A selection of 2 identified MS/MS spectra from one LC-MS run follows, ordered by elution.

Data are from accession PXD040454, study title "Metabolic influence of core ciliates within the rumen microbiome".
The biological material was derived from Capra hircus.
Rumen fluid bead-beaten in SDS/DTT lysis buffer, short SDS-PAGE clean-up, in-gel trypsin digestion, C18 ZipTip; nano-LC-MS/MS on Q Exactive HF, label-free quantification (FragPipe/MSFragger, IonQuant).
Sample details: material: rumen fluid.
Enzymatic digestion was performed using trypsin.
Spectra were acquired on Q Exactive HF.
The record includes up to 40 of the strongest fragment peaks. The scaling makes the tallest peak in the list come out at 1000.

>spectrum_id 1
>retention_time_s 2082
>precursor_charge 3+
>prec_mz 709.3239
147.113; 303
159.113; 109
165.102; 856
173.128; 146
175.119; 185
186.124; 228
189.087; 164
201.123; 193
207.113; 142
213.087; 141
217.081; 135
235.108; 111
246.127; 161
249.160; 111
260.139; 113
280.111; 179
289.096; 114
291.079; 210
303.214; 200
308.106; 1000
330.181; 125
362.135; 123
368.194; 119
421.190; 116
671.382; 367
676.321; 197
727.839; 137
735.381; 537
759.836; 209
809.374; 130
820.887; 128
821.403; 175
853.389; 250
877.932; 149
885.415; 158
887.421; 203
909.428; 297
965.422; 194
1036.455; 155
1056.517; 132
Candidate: FC[Carbamidomethyl]LSVSSC[Carbamidomethyl]QSSFPSTM[Oxidation]RK via the M+1 peak (0.90)
Peak assignments:
147.11	y1
303.21	y2
735.38	y6
368.19	y6^2
1056.52	y9
759.84	y13^2
809.37	y14^2
909.43	y16^2
308.11	b2
421.19	b3
671.38	y6-CH4SO
727.84	y13-CH4SO^2
280.11	a2

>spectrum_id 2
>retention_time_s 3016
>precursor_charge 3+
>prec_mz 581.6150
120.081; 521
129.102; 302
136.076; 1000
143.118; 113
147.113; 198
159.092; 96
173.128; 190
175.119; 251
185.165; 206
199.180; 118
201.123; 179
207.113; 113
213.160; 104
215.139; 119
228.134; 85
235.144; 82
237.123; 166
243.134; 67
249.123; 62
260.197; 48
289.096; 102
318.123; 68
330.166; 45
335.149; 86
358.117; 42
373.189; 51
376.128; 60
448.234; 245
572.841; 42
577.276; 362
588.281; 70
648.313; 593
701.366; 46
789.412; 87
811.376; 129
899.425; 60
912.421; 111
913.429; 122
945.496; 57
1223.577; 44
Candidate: VLC[Carbamidomethyl]QSLETYAELC[Carbamidomethyl]R via the M+1 peak (0.99)
Peak assignments:
175.12	y1
335.15	y2
448.23	y3
577.28	y4
648.31	y5
811.38	y6
912.42	y7
213.16	b2
373.19	b3
588.28	b5
701.37	b6
318.12	y2-NH3
1223.58	y10-H2O
185.17	a2
173.13	internal SL-CO
201.12	internal SL
215.14	internal LE-CO
243.13	internal LE
289.10	internal C[Carbamidomethyl]Q
330.17	internal SLE
358.12	internal C[Carbamidomethyl]QS-H2O
376.13	internal C[Carbamidomethyl]QS
136.08	immonium Y
913.43	y7 iso1